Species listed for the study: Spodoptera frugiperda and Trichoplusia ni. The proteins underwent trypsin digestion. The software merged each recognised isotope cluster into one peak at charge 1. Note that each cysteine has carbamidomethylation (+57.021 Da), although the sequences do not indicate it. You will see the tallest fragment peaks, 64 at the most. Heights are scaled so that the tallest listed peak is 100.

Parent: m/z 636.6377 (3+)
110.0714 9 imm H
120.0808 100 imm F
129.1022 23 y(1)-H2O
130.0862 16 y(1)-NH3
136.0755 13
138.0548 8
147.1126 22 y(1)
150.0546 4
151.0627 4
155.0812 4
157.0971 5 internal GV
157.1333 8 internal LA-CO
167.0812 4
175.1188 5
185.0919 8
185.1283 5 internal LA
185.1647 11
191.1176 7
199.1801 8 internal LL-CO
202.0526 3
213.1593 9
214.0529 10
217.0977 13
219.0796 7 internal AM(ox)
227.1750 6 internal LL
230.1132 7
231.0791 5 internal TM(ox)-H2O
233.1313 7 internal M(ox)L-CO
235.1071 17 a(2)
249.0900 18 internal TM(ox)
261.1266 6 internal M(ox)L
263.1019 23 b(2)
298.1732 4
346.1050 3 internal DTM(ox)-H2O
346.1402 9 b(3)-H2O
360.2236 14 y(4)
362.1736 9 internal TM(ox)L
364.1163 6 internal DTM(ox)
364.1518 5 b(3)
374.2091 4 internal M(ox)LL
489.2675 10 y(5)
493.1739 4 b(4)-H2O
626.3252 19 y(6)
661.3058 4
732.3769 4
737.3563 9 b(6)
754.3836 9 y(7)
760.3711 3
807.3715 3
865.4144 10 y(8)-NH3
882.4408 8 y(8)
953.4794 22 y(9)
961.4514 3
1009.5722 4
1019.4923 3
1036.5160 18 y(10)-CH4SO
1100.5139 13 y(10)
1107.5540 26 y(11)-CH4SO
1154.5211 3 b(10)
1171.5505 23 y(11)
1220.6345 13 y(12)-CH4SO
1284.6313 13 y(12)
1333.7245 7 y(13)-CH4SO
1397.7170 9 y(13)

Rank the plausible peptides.
FDTM(ox)LLAM(ox)AQQHEGGVK (0.99)